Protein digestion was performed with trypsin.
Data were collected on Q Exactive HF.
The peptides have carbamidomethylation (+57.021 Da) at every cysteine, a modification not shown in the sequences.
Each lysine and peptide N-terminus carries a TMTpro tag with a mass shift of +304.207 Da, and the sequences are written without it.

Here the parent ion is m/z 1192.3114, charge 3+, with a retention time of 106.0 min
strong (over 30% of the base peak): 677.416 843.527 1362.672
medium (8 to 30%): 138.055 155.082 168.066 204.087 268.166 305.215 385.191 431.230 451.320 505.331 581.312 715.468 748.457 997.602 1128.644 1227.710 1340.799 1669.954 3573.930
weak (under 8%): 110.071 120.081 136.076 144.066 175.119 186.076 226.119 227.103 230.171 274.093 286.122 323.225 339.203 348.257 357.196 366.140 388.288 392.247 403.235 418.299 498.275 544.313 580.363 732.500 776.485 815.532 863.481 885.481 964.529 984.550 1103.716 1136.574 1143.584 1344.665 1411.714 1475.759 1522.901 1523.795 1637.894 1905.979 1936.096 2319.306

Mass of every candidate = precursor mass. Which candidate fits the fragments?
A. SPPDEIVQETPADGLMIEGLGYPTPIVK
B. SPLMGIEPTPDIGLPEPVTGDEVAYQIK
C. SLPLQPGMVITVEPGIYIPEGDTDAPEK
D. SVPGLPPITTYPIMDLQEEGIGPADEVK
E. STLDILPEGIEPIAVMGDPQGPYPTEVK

C
Matched b and y ions by option: 2 for A, 2 for B, 19 for C, 2 for D and 2 for E.

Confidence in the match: confident, 99%
Ions assigned:
136.076 → immonium Y
155.082 → int. PG
226.119 → int. QP
227.103 → int. EP
268.166 → int. PGI
286.122 → int. PGM
305.215 → cleaved tag
339.203 → int. PLQ
385.191 → int. PGMV
392.247 → b1
431.230 → int. PGIY
451.320 → y1
498.275 → int. PGMVI
505.331 → b2
544.313 → int. PGIYI
580.363 → y2
677.416 → y3
715.468 → b4
748.457 → y4
815.532 → a5
843.527 → b5
863.481 → y5
964.529 → y6
997.602 → b7
1128.644 → b8
1136.574 → y8
1227.710 → b9
1340.799 → b10
1344.665 → y10-H2O
1362.672 → y10
1475.759 → y11
1522.901 → b12-H2O
1669.954 → b13
1905.979 → y15